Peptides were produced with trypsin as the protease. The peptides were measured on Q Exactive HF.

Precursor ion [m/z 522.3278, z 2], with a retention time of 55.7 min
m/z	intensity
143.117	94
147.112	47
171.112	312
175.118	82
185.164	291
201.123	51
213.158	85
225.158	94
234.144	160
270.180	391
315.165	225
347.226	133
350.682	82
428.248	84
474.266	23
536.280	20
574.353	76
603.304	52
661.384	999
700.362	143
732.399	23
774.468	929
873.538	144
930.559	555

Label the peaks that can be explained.
  147.11 y(1)
  234.14 y(2)
  347.23 y(3)
  574.35 y(5)
  661.38 y(6)
  774.47 y(7)
  873.54 y(8)
  930.56 y(9)
  171.11 b(2)
  270.18 b(3)
  143.12 a(2)
  185.16 int VI-CO
  201.12 int IS
  213.16 int VI
  315.17 int ISN
  428.25 int ISNL

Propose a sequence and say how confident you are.
LGVISNLLSK
Certainty: 99%

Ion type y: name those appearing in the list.
y1, y2, y3, y5, y6, y7, y8 and y9.

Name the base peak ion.
The ion y(6) accounts for m/z 661.384: the last 6 residues (SNLLSK), charge 1+.

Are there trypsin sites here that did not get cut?
Count: 0.